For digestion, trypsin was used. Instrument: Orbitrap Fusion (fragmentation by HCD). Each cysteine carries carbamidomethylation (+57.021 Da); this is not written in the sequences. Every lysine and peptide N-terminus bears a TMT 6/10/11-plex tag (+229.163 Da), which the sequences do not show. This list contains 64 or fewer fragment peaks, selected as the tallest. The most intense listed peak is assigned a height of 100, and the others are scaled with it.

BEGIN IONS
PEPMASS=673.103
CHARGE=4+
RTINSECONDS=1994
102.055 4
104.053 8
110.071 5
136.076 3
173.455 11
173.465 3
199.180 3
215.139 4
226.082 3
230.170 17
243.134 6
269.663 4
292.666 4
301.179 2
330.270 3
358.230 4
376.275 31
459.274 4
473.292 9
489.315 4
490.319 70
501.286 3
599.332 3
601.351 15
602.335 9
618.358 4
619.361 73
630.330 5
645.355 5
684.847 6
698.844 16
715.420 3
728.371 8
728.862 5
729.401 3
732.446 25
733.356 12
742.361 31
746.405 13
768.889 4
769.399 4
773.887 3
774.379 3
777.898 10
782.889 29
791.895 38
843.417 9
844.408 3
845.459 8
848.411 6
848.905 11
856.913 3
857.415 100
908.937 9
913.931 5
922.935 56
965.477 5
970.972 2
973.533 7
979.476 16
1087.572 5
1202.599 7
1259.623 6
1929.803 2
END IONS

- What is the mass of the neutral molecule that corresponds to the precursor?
  2688.383 Da. Working: subtract the proton mass 1.00728 from the m/z, then multiply by 4.

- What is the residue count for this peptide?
  Residues: 19.

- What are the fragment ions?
  857.415: b13^2, 619.361: y3, 490.319: y2, 922.935: b14^2, 791.895: b12^2, 742.361: b11^2, 376.275: y1, 782.889: b12-H2O^2, 732.446: y4, 230.170: intact tag, 698.844: b10^2, 979.476: b15^2, 601.351: y3-H2O, 746.405: b4, 733.356: b11-H2O^2, 848.905: b13-NH3^2, 473.292: y2-NH3, 602.335: y3-NH3, 104.053: M immonium, 1202.599: b8, 973.533: b6, 848.411: b13-H2O^2, 243.134: internal LE, 1259.623: b9, 1087.572: b7, 110.071: H immonium, 645.355: b3, 913.931: b14-H2O^2, 459.274: b2, 102.055: E immonium, 215.139: internal LE-CO, 358.230: b1, 715.420: y4-NH3, 301.179: y3-H2O^2, 970.972: b15-NH3^2

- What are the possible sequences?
  QTWTVQNN(+0.98)GHSVMMLLENK [98%]

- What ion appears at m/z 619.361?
  The ion observed at m/z 619.361 is y3. It represents the last 3 residues (ENK), charge 1+.

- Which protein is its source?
  Carbonic anhydrase 4 (CA4, P22748), residues 79 to 97.

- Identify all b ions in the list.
  b1, b2, b3, b4, b6, b7, b8, b9, b10, b11, b12, b13, b14 and b15.

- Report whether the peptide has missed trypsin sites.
  Count: 0.